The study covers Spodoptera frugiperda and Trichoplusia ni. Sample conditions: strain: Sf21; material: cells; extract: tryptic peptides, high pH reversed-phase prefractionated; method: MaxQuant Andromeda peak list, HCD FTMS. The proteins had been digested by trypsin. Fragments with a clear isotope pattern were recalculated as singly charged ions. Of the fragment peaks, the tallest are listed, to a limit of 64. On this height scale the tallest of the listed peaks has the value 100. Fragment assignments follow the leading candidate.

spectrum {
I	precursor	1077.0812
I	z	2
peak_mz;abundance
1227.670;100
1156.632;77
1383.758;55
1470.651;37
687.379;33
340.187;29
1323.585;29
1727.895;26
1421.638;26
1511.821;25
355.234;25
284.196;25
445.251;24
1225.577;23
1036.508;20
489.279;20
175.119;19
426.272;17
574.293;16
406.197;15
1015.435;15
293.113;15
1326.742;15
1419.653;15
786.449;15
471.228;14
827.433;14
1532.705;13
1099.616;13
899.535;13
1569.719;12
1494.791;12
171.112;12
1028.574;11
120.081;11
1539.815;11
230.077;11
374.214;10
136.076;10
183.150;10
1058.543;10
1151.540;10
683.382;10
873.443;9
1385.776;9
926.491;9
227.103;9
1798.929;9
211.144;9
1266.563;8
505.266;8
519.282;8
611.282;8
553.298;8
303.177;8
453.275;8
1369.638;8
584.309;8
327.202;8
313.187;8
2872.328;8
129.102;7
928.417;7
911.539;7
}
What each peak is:
y1 175.119
y2 303.177
y3 374.214
y4 445.251
y5 574.293
y6 687.379
y7 786.449
y8 899.535
y9 1028.574
y10 1099.616
y11 1156.632
y12 1227.670
y13 1326.742
y14 1383.758
y15 1511.821
y17 1727.895
y18 1798.929
b2 171.112
b3 284.196
b4 355.234
b5 426.272
b9 827.433
b10 926.491
y14-18^2 683.382
y15-17 1494.791
Hits:
#1 AVLAASEQGVAGAELVLEAAQR 99%
Mods: none
Precursor error: -0.4 ppm
Share of listed intensity explained: 54%
Backbone bonds with an ion: 19 of 21
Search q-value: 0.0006
Organism: Spodoptera frugiperda
Stretches of unproven order: A1-V2, S6-E7